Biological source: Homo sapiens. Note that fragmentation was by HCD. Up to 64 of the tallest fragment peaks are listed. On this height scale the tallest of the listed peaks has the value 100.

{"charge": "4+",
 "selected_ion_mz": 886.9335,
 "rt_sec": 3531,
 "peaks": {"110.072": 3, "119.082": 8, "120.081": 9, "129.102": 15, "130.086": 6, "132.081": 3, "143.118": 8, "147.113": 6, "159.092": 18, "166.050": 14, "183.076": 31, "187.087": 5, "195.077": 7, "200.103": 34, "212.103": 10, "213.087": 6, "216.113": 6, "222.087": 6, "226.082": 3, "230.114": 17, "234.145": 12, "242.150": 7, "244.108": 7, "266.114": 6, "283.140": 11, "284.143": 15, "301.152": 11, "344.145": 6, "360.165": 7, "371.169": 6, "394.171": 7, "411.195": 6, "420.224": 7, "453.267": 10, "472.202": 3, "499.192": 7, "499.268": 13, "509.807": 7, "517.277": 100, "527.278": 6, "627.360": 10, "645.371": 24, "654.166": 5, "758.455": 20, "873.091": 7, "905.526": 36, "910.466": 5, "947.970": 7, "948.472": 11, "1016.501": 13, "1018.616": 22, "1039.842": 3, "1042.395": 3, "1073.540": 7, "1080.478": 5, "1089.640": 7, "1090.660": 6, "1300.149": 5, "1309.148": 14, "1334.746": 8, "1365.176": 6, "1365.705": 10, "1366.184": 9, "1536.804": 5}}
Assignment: AQTQGSGWLDDLQIHGWDSDSGTAIFLKPWSK - 99%
Calculated mass: 3543.7059 Da
Precursor error: -0.3 ppm
Species: Homo sapiens
Peak labels:
- 517.277: y4
- 905.526: y7
- 200.103: b2
- 183.076: b2-NH3
- 645.371: y5
- 1018.616: y8
- 758.455: y6
- 159.092: imm W
- 230.114: int QT
- 129.102: y1-H2O
- 499.268: y4-H2O
- 1016.501: y18 2+
- 234.145: y2
- 948.472: y17 2+ M+1
- 283.140: b3-H2O
- 301.152: b3
- 212.103: int QT-H2O
- 627.360: y5-H2O
- 453.267: y7 2+
- 120.081: imm F
- 1334.746: y12
- 244.108: int GW
- 420.224: y3
- 1089.640: y9
- 947.970: y17 2+
- 242.150: int LQ
- 509.807: y8 2+
- 1365.176: y24 2+
- 216.113: int GW-CO
- 371.169: int PWS
- 130.086: y1-NH3
- 147.113: y1
- 411.195: b4-H2O
- 344.145: int LDD
- 910.466: y24 3+
- 1536.804: y14
- 472.202: int DDLQ
- 110.072: imm H